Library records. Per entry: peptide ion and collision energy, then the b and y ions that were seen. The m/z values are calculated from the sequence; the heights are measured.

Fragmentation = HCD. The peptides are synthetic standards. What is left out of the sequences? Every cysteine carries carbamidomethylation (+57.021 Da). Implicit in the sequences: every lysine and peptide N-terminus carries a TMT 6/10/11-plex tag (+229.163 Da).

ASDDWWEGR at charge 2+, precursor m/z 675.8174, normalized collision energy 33
#1 (175.119 1700) <y(1)>
#2 (232.140 5600) <y(2)>
#3 (301.207 1500) <b(1)>
#4 (361.183 200) <y(3)>
#5 (388.239 500) <b(2)>
#6 (503.266 3999) <b(3)>
#7 (547.262 500) <y(4)>
#8 (618.293 9999) <b(4)>
#9 (733.342 9198) <y(5)>
#10 (804.373 4399) <b(5)>
#11 (848.369 3899) <y(6)>
#12 (963.396 200) <y(7)>
#13 (990.452 2400) <b(6)>
#14 (1050.427 1300) <y(8)>
#15 (1119.495 2600) <b(7)>

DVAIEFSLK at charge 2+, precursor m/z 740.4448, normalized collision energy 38
#1 (345.197 9999) <b(1)>
#2 (376.276 9101) <y(1)>
#3 (444.266 5497) <b(2)>
#4 (515.303 8100) <b(3)>
#5 (576.392 4699) <y(3)>
#6 (628.387 4099) <b(4)>
#7 (723.460 4199) <y(4)>
#8 (757.429 6498) <b(5)>
#9 (852.503 4499) <y(5)>
#10 (904.498 2300) <b(6)>
#11 (965.587 2800) <y(6)>
#12 (991.530 1999) <b(7)>
#13 (1036.624 3300) <y(7)>
#14 (1135.692 1800) <y(8)>

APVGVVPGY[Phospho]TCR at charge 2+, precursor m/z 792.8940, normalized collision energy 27
#1 (175.119 1200) <y(1)>
#2 (301.207 9999) <b(1)>
#3 (335.150 400) <y(2)>
#4 (398.260 300) <b(2)>
#5 (436.197 200) <y(3)>
#6 (497.328 1400) <b(3)>
#7 (554.350 500) <b(4)>
#8 (642.794 1600) <y(11)^2>
#9 (653.418 2400) <b(5)>
#10 (752.487 5497) <b(6)>
#11 (833.301 5698) <y(6)>
#12 (932.370 1500) <y(7)>
#13 (1031.438 400) <y(8)>
#14 (1088.459 1100) <y(9)>
#15 (1187.528 200) <y(10)>
#16 (1250.638 200) <b(10)>
#17 (1284.581 5400) <y(11)>
#18 (1410.669 300) <b(11)>